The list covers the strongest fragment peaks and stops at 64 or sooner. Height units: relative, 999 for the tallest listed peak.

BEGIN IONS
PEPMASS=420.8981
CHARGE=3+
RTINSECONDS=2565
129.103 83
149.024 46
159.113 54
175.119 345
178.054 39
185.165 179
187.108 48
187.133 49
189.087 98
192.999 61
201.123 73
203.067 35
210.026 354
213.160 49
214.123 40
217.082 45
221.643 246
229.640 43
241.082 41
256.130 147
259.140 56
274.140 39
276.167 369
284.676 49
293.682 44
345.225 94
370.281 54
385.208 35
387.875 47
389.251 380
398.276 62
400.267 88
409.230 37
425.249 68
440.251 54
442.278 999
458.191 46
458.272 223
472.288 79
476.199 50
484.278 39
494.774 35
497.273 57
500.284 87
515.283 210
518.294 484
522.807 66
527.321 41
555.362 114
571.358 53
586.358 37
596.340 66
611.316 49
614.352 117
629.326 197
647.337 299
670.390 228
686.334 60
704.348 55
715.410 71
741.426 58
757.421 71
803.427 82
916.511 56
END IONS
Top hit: DTKLGVEEITR
Reliability: 0.99
Alternatives: none in contention
Molecular formula: C53H93N15O20; Monoisotopic mass: 1259.6721 Da; Protein: DNA-directed RNA polymerase subunit beta (rpoB, Q3ZX01); Protein's organism: Dehalococcoides mccartyi; Observed mass: 1259.672 Da; Order taken from the database: D1-T2
Annotation: 175.119 = y1, 189.087 = a2, 217.082 = b2, 259.140 = y2-NH3, 276.167 = y2, 389.251 = y3, 398.276 = internal KLGV, 440.251 = b4-H2O, 497.273 = b5-H2O, 500.284 = y4-H2O, 515.283 = b5, 518.294 = y4, 522.807 = y9++, 586.358 = a6, 596.340 = b6-H2O, 614.352 = b6, 629.326 = y5-H2O, 647.337 = y5, 803.427 = y7, 916.511 = y8

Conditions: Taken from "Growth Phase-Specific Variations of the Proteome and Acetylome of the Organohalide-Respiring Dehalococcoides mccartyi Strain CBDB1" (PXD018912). Sampled organism(s): Dehalococcoides mccartyi CBDB1. Experimental condition: strain: CBDB1; material: cells; medium: carbonate-buffered synthetic medium with acetate, hydrogen and 1,2,3-trichlorobenzene. Protease: trypsin.